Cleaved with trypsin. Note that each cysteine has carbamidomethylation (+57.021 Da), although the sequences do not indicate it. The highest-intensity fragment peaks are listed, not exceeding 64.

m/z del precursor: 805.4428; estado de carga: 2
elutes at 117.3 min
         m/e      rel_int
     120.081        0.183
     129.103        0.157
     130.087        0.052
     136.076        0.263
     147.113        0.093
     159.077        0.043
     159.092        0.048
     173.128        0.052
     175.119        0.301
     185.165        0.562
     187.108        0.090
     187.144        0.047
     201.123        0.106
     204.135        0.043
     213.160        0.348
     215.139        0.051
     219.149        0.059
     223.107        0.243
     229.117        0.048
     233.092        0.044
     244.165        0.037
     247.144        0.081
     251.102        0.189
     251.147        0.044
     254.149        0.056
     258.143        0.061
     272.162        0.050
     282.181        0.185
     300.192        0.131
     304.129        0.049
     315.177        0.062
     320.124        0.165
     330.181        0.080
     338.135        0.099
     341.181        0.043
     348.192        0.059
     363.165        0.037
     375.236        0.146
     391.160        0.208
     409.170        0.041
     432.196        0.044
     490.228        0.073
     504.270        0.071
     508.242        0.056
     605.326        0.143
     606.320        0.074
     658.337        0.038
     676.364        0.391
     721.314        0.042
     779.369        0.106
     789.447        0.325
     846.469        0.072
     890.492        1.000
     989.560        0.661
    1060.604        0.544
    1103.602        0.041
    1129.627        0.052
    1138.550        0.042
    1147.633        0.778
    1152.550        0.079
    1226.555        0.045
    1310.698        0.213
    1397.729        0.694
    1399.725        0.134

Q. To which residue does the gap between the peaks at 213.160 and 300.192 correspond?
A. Gap 87.032: serine (S), residue mass 87.032.

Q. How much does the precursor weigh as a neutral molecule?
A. 1608.871 Da, which is the difference m/z − 1.00728 multiplied by 2.

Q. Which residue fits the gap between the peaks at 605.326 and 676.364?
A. Between the peaks lies a gap of 71.038, matching alanine (A), for which the residue mass is 71.037.

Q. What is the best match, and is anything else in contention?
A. LVSYSAVTLATETVR - 0.99

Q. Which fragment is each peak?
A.
- 136.076: imm Y
- 159.077: int(SA)
- 173.128: int(VT-CO)
- 175.119: y1
- 185.165: a2
- 187.108: int(VS)
- 187.144: int(TL-CO)
- 201.123: int(VT)
- 213.160: b2
- 215.139: int(TL)
- 223.107: int(SY-CO)
- 233.092: int(SY-H2O)
- 251.102: int(SY)
- 254.149: int(AVT-H2O)
- 258.143: int(SAV)
- 272.162: int(AVT)
- 282.181: b3-H2O
- 300.192: b3
- 320.124: int(SYS-H2O)
- 338.135: int(SYS)
- 375.236: y3
- 409.170: int(SYSA)
- 605.326: y5
- 676.364: y6
- 789.447: y7
- 890.492: y8
- 989.560: y9
- 1060.604: y10
- 1129.627: y11-H2O
- 1147.633: y11
- 1310.698: y12
- 1397.729: y13

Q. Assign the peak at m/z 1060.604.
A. For m/z 1060.604, the assignment is y10: the last 10 residues (AVTLATETVR), charge 1+.

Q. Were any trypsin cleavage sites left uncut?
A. No missed cleavages.

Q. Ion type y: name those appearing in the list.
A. y1, y3, y5, y6, y7, y8, y9, y10, y11, y12 and y13.